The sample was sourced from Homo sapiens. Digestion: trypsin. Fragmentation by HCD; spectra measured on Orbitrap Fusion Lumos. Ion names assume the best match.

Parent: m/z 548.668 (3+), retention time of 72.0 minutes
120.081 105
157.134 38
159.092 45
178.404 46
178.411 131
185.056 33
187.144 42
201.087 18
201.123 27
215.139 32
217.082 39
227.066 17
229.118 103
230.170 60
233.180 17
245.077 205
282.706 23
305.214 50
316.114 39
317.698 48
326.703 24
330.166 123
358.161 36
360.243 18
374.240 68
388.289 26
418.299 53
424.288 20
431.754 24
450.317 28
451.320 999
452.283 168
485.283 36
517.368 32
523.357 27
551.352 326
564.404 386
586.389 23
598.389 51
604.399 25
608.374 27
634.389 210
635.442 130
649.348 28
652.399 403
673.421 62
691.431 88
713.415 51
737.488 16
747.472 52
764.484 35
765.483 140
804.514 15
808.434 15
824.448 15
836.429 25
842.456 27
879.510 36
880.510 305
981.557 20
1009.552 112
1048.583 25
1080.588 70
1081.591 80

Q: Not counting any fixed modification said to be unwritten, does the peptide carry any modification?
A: Yes, the peptide has a TMTpro tag on the N-terminus and a TMTpro tag on K9.

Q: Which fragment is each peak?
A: 120.081 imm(F), 187.144 internal TL-CO, 201.087 internal EA, 201.123 internal VT, 215.139 internal TL, 217.082 internal DE-CO, 227.066 internal DE-H2O, 229.118 internal LD, 245.077 internal DE, 282.706 y(2)(2+), 305.214 cleaved tag, 316.114 internal DEA, 330.166 internal TLD, 358.161 internal LDE, 424.288 a(1), 451.320 y(1), 452.283 b(1), 523.357 a(2), 551.352 b(2), 564.404 y(2), 634.389 b(3)-H2O, 635.442 y(3), 652.399 b(3), 737.488 a(4), 747.472 b(4)-H2O, 764.484 y(4), 765.483 b(4), 879.510 y(5), 880.510 b(5), 981.557 a(6), 1009.552 b(6), 1080.588 b(7), 1081.591 b(7) 13C

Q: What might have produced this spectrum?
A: (tmtpro)-FVTLDEAIK(tmtpro) [high]